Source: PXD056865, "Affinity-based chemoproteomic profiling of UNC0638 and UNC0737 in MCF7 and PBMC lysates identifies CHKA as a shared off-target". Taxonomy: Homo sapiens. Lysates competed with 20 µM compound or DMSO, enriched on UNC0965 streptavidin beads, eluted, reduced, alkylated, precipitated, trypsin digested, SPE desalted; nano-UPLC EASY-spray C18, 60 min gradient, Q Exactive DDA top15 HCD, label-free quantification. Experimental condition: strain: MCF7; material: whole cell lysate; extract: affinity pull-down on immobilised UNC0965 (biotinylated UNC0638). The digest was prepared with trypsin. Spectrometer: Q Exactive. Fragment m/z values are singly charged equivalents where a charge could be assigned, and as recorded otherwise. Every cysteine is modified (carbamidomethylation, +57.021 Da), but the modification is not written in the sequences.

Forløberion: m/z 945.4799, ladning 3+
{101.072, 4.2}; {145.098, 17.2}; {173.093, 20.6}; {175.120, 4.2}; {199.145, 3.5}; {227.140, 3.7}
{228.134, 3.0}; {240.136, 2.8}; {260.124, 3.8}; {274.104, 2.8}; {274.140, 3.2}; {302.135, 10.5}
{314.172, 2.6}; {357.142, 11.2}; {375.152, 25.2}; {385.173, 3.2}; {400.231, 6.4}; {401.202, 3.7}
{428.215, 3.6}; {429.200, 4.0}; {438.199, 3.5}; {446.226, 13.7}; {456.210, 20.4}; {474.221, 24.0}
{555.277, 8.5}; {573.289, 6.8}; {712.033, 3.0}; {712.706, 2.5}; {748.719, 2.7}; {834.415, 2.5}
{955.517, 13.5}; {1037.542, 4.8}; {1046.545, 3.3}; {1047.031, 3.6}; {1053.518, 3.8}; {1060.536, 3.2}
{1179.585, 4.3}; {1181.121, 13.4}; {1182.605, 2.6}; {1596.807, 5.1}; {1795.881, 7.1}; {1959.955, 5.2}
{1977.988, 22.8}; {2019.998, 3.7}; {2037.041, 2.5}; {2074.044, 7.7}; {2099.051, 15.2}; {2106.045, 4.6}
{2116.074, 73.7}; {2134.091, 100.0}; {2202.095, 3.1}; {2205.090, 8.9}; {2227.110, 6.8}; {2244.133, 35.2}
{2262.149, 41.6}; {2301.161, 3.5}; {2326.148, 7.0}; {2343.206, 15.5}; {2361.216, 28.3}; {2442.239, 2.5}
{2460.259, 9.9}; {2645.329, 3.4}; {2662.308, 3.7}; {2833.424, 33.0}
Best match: TASDVVQPAAVQAQGQVNDENRRPQR
Conf.: 0.99
Alternatives: none close
Mods: none | Calculated mass: 2833.4179 Da | Error: -0.0 ppm | Intensity explained: 75% | Measured neutral mass: 2833.418 Da
Peak identities:
175.12: y1 +R
400.23: y3 +PQ
955.52: y7
1596.81: y13
834.42: y14(2+) +A
1795.88: y15 +Q
2037.04: y18 +AAV
2134.09: y19 +P
2262.15: y20 +Q
2361.22: y21 +V
1181.12: y21(2+)
173.09: b2 +TA
260.12: b3 +S
375.15: b4 +D
474.22: b5 +V
573.29: b6 +V
1053.52: y8-17
2020.00: y18-17
2116.07: y19-18
2244.13: y20-18
2343.21: y21-18
2645.33: y24-17
357.14: b4-18
456.21: b5-18
555.28: b6-18
145.10: a2
446.23: a5
199.15: VV internal
228.13: VQ internal
240.14: PAA internal
274.10: ASD internal
302.14: SDV internal
314.17: DVV internal
401.20: SDVV internal
101.07: immonium Q